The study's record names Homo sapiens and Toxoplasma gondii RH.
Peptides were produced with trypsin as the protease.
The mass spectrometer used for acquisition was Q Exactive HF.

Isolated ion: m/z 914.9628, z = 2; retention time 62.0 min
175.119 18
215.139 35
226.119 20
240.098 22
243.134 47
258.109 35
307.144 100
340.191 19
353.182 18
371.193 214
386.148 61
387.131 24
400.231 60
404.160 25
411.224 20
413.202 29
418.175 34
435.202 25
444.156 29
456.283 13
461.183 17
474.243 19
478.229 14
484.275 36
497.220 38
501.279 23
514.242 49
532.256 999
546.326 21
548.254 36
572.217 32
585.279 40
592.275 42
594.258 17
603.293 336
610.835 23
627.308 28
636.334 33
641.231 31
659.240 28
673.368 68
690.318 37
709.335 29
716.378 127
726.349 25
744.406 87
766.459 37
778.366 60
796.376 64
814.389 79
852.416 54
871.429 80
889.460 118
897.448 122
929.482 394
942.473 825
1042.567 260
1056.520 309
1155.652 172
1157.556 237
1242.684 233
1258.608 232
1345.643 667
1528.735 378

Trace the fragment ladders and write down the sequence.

The precursor, m/z 914.9628 with charge state 2+, has neutral mass 1827.911 Da.

y series (read from the C-terminus; start 19.018, water plus a proton):
y2 307.144: +288.126 = a mass that would fit C(+57.02) + K
y3 435.202: +128.058 = Q
y4 532.256: +97.054 = P
y5 603.293: +71.037 = A
y6 716.378: +113.085 = L/I
y8 942.473: +226.095 = a mass that would fit E + P
y9 1056.520: +114.047 = N
y10 1157.556: +101.036 = T
y11 1258.608: +101.052 = T
y12 1345.643: +87.035 = S
Gap from the last y ion to MH+: 483.28 = a stretch that the mass alone does not identify

b ions read from the N-terminal end; the starting point is a proton (1.007):
b2 243.134: +242.127 = a mass that would fit E + L/I, or K + N
b3 371.193: +128.059 = Q
b4 484.275: +113.082 = L/I

Result: <242.127>QLSTTN<226.095>LAPQ<288.126>, incomplete where a mass is shown. Mass does not tell L from I, so L stands for either.

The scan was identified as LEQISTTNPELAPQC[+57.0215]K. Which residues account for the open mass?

242.127: LE, 242.127 by calculation
226.095: PE, 226.095 by calculation
288.126: C[+57.0215]K, 288.126 by calculation
Peptide mass: 1827.904 Da (calculated).

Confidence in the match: very strong
Annotated peaks:
a2: 215.139
int PQ: 226.119
int EQ-H2O: 240.098
b2: 243.134
int EQ: 258.109
y2: 307.144
b3-H2O: 353.182
b3: 371.193
int PQC[+57.0215]: 386.148
int PELA: 411.224
y3-NH3: 418.175
y3: 435.202
a4: 456.283
b4: 484.275
y4-H2O: 514.242
y4: 532.256
y5: 603.293
int PELAPQ: 636.334
y6: 716.378
y8: 942.473
y9: 1056.520
y10: 1157.556
y11: 1258.608
y12: 1345.643